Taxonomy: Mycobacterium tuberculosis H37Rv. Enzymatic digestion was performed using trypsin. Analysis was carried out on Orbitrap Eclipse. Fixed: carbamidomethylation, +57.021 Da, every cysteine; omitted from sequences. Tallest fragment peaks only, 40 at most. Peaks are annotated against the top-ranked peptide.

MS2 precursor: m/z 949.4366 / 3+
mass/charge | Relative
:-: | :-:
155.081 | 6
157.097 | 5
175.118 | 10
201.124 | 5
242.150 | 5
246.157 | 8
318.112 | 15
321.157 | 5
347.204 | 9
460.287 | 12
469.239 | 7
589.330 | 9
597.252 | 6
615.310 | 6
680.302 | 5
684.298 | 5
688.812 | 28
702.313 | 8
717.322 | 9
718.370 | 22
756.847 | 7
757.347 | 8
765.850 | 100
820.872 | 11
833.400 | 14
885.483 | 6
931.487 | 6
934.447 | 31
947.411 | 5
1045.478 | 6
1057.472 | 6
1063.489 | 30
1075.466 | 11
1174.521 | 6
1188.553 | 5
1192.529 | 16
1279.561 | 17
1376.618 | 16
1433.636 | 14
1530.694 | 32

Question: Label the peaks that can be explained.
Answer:
175.118: y1
246.157: y2
347.204: y3
460.287: y4
589.330: y5
718.370: y6
833.400: y7
934.447: y8
1063.489: y9
1192.529: y10
1279.561: y11
1376.618: y12
688.812: y12^2
1433.636: y13
717.322: y13^2
1530.694: y14
765.850: y14^2
318.112: b3
702.313: b7
947.411: b10
1075.466: b12
1188.553: b13
1045.478: y9-H2O
1174.521: y10-H2O
680.302: y12-NH3^2
756.847: y14-H2O^2
820.872: y15-H2O^2
684.298: b7-H2O
155.081: int PG
157.097: int GV
201.124: int VT
242.150: int LQ
597.252: int PGPSEE
757.347: y14-H2O^2 isotope

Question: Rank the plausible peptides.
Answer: MADIDGVTGSAGLQPGPSEETDEELTAR
Confidence: 99%

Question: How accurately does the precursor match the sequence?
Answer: The mass error is -1.5 ppm, as the calculated m/z is 949.4381.

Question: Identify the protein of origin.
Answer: ECF RNA polymerase sigma factor SigH (sigH, P9WGH9), residues 1 to 28.